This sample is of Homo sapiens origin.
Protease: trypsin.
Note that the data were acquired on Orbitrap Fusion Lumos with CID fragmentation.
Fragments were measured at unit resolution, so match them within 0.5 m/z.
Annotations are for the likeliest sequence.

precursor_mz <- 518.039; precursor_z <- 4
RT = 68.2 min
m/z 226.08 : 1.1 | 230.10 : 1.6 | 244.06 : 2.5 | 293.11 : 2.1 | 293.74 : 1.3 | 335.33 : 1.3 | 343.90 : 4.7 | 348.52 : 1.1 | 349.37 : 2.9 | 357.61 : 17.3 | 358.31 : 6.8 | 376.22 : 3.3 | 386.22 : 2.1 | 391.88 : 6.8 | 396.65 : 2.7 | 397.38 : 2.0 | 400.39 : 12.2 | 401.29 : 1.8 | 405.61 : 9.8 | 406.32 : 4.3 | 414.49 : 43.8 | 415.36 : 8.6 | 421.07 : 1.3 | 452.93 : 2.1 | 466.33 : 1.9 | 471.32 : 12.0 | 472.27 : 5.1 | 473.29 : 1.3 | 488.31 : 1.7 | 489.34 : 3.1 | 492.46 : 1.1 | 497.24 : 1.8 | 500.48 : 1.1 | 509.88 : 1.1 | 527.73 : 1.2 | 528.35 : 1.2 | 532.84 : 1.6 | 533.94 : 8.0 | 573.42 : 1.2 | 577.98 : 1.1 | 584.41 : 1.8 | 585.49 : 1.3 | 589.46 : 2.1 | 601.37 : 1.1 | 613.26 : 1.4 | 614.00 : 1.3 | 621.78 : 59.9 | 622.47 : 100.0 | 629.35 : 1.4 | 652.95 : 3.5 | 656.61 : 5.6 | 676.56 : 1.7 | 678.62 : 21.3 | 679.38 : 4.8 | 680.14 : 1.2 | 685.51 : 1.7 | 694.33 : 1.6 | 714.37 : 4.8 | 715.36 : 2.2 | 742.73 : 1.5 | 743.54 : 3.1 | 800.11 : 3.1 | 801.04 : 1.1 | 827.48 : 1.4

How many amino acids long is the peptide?
15 residues.

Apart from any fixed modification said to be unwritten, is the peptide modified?
Reportable modification: yes; a TMT 6/10/11-plex tag on K2.

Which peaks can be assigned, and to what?
y10++ 621.78, y11++ 678.62, y13++ 800.11, b2 471.32, b4 714.37, b4++ 357.61, b5++ 414.49, b2 isotope 472.27, b4 isotope 715.36

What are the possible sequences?
LK(+229.16)NEIPNSHILDQYR (near certain)

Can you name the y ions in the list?
y10, y11 and y13.